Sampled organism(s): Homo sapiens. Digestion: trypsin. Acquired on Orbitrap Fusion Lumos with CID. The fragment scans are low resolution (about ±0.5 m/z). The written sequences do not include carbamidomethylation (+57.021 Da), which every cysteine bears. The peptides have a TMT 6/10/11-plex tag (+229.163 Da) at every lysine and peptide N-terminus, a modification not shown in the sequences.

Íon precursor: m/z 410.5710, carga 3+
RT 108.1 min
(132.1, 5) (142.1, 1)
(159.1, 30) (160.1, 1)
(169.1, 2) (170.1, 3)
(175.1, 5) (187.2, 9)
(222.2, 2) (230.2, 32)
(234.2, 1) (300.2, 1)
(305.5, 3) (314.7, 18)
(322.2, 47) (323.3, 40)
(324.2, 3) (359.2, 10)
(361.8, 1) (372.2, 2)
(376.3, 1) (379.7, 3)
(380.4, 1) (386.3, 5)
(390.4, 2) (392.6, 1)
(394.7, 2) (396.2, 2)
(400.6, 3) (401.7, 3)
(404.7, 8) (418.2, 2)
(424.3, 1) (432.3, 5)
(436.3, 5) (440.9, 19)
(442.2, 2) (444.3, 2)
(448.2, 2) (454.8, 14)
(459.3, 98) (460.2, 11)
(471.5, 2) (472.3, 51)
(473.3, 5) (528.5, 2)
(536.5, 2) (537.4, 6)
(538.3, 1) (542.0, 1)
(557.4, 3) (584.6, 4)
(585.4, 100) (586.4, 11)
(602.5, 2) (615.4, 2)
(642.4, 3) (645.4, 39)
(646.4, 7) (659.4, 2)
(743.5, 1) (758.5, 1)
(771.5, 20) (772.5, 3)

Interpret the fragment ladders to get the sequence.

Precursor record: m/z 410.5710 | charge 3+ | neutral mass 1228.691 Da.

y ladder as read from the C-terminus, with water plus a proton (19.018) as the base:
y1 175.1: +156.1 = R
y2 322.2: +147.1 = F
y3 459.3: +137.1 = H
y4 645.4: +186.1 = W
y5 758.5: +113.1 = L/I
The last y ion falls 471.2 short of MH+, which corresponds to possibly E + L/I, or N + Q, after taking off the terminal +229.16 (order not shown)

The b ions, taken from the N-terminus, build up from a proton (1.007):
b1 359.2: +358.2 = E with the terminal +229.16
b2 472.3: +113.1 = L/I
b3 585.4: +113.1 = L/I
b4 771.5: +186.1 = W
Last b -> MH+ - H2O (whole peptide): 440.2 = residues not identified by this step

Record: peptide ELLWHFR, matched; mass 1228.692 Da, calculated. The masses do not tell L from I, so that choice is not read from the ladders.

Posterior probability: 99%
Assignments: 585.4 (b3), 459.3 (y3), 472.3 (b2), 322.2 (y2), 645.4 (y4), 230.2 (y3²⁺), 159.1 (immonium W), 771.5 (b4), 454.8 (b5²⁺), 586.4 (b3+i), 460.2 (y3+i), 359.2 (b1), 646.4 (y4+i), 436.3 (y6²⁺), 473.3 (b2+i), 175.1 (y1), 386.3 (b4²⁺), 557.4 (a3), 772.5 (b4+i), 379.7 (y5²⁺), 528.5 (b6²⁺), 758.5 (y5)